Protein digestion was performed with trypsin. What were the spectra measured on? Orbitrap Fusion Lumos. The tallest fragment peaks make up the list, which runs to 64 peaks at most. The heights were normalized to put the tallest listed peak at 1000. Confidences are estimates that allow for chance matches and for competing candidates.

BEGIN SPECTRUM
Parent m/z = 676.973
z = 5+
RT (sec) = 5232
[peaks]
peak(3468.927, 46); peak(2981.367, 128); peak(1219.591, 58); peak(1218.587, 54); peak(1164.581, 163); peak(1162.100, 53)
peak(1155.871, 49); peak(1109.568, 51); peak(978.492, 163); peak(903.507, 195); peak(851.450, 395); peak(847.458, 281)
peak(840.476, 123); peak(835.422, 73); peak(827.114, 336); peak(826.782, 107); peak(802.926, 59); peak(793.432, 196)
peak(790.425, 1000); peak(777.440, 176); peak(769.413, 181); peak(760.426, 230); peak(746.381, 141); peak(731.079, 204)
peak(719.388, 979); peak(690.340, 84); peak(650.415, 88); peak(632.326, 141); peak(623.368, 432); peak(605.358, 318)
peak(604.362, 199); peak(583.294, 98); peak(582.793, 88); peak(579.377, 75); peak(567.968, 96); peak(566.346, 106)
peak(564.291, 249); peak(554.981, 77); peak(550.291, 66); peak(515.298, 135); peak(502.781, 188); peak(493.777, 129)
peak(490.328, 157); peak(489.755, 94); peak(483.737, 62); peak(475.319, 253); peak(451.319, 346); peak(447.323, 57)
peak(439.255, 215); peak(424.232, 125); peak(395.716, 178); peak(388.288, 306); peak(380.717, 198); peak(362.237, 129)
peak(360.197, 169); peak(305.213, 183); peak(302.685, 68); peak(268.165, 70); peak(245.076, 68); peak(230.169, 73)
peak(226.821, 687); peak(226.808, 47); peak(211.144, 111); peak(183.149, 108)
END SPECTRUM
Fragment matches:
mz,ion
451.32,y1+
566.35,y2+
623.37,y3+
760.43,y4+
380.72,y4++
847.46,y5+
424.23,y5++
978.49,y6+
489.76,y6++
1164.58,y7+
582.79,y7++
632.33,y8++
746.38,y10++
802.93,y11++
851.45,y12++
567.97,y12+++
731.08,y14+++
769.41,y15+++
826.78,y17+++
362.24,b1+
475.32,b2+
604.36,b3+
719.39,b4+
790.43,b5+
903.51,b6+
840.48,b11++
605.36,y3-H2O+
447.32,a2+
183.15,internal-PL-CO
211.14,internal-PL
245.08,internal-ED
439.26,internal-PLLD
490.33,internal-GK(+304.21)
305.21,whole tag
583.29,y7++ isotope
Candidates: {"(+304.21)-GIEDALTADGK(+304.21)PLLDVWMSHGDK(+304.21)": 0.99}
PTMs: a TMTpro tag on the N-terminus, a TMTpro tag on K11 and a TMTpro tag on K23; Chemical formula: C132[13C]21H245N31[15N]6O45S; Theoretical neutral mass: 3379.8268 Da; Matched intensity: 66%; Bond coverage: 19 of 22; Precursor neutral mass: 3379.829 Da